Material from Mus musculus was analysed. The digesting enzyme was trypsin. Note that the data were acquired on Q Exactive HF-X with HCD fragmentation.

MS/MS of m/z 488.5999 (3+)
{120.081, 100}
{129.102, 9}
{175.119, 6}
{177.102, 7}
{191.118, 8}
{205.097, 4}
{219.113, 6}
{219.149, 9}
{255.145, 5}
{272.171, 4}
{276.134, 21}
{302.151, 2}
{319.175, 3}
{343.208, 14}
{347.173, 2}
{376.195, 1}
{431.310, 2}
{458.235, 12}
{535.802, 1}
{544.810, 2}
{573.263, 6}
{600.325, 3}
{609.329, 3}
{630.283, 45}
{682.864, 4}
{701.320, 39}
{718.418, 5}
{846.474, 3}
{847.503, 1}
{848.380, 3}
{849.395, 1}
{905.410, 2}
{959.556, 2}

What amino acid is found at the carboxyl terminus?
R = arginine.

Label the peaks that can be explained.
[(120.08, "immonium F"), (175.12, "y1"), (219.15, "a2"), (431.31, "y3"), (535.80, "y9-H2O(2+)"), (544.81, "y9(2+)"), (600.33, "y10-H2O(2+)"), (609.33, "y10(2+)"), (682.86, "y11(2+)"), (718.42, "y6"), (846.47, "y7"), (959.56, "y8")]

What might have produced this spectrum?
1. VFEELQATDKKR: confident